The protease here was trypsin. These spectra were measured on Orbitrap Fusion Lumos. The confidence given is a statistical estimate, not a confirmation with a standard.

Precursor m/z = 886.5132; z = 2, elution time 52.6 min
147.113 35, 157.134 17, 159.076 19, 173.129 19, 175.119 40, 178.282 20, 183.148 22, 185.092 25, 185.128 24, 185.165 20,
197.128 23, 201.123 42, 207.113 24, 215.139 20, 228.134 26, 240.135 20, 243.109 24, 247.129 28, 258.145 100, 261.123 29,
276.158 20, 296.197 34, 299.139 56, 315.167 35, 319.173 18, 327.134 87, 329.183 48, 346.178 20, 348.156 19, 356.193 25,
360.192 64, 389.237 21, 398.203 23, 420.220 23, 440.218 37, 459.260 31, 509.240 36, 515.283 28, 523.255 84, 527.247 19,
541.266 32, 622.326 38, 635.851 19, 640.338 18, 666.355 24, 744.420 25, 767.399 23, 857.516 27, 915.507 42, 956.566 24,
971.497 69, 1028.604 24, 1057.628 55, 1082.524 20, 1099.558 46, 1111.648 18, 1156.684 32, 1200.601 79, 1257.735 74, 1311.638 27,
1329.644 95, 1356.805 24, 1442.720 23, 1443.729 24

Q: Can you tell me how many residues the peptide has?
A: It has 16 residues.

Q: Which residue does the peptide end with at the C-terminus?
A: It is lysine (K).

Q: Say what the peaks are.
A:
147.11,y1 +K
276.16,y2 +E
389.24,y3 +L
744.42,y6 +NQL
857.52,y7 +I
956.57,y8 +V
1057.63,y9 +T
1156.68,y10 +V
1257.74,y11 +T
1356.81,y12 +V
315.17,b3 +KAD
515.28,b5 +TV
915.51,b9
1028.60,b10 +I
635.85,b12²⁺ +NQ
258.15,y2-H2O
398.20,b4-H2O
356.19,internal INQ

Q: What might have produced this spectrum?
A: {"KADTVTVTVINQLLEK": "almost certain, 99%"}

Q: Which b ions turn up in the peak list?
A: b3, b5, b9, b10 and b12.

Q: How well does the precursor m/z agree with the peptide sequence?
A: The theoretical value, m/z 886.5118, yields a relative error of +1.5 ppm.